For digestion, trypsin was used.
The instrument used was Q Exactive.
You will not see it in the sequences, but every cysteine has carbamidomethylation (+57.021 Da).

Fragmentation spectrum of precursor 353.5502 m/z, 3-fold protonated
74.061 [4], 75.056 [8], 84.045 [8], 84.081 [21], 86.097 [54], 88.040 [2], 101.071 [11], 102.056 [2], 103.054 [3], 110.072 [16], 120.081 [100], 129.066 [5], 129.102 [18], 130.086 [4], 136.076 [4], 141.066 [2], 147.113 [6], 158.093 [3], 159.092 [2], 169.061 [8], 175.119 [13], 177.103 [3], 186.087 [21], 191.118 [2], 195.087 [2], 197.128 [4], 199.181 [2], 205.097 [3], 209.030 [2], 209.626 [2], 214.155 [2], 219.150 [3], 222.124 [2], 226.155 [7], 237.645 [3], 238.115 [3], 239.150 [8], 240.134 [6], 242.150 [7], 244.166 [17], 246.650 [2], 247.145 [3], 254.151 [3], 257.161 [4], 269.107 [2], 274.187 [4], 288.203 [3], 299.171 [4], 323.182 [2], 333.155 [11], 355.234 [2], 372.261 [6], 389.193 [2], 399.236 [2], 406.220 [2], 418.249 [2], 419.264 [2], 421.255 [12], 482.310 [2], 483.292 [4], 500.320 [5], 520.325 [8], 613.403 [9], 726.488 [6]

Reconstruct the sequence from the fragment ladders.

For precursor m/z 353.5502 and charge 3+: neutral mass 1057.629 Da.

Beginning at water plus a proton (19.018), read the y ions from the C-terminus:
y1 147.113: +128.095 = K
y2 244.166: +97.053 = P
y3 372.261: +128.095 = K
y4 500.320: +128.059 = Q
y5 613.403: +113.083 = L/I
y6 726.488: +113.085 = L/I
Taking the last y ion from MH+ leaves 332.15 = residues left unassigned

We read the b series from the N-terminus, starting from a proton (1.007):
b2 205.097: +204.090 = maybe F + G; order not shown
b3 333.155: +128.058 = Q

These singly charged ions give only part of the sequence: [204.090 Da]QLLQKPK. Leu and Ile weigh the same, so both are written L.

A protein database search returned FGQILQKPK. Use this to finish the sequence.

FG weighs 204.090, for the gap of 204.090.
Its calculated mass is 1057.628 Da, and the precursor gives 1057.629.

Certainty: 0.99
Ions assigned: y1²⁺ at 74.061, imm. Q-NH3 at 84.045, imm. K-NH3 at 84.081, imm. L/I at 86.097, imm. Q at 101.071, imm. F at 120.081, y1-H2O at 129.102, y1-NH3 at 130.086, y1 at 147.113, int. GQ-CO at 158.093, a2 at 177.103, int. GQ at 186.087, b2 at 205.097, y2-H2O at 226.155, y4-NH3²⁺ at 242.150, y2 at 244.166, int. QK at 257.161, int. GQI at 299.171, b3 at 333.155, y3-NH3 at 355.234, y3 at 372.261, b7-H2O²⁺ at 399.236, y7-NH3²⁺ at 419.264, y4-H2O at 482.310, y4-NH3 at 483.292, y4 at 500.320, y5 at 613.403, y6 at 726.488